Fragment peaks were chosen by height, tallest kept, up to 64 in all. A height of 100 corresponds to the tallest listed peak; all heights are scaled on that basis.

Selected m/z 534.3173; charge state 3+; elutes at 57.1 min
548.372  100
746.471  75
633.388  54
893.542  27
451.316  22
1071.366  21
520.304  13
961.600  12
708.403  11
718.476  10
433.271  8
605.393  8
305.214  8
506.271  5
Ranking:
1. [+304.2071]-QSLLFC[+57.0215]PK[+304.2071]	0.99
Precursor error: -0.2 ppm | Bonds covered: 7 of 7 | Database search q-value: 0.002 | Species: Homo sapiens | Neutral mass: 1599.930 Da | Residues whose order the peaks leave open: none
Peak annotations: y1 (451.32) | y2 (548.37) | y3 (708.40) | b1 (433.27) | b2 (520.30) | b3 (633.39) | b4 (746.47) | b5 (893.54) | a3 (605.39) | a4 (718.48) | intact tag (305.21)

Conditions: The sample analysed here came from Homo sapiens. Conditions of this sample: run type: fraction series; extract: whole proteome (no phospho-enrichment); tmt channels: vehicle (DMSO) or ALK inhibitor (AL1), monoculture or coculture with fibroblasts, 4 replicates each; fraction: 03. The enzyme used for digestion was trypsin. Source instrument: Q Exactive.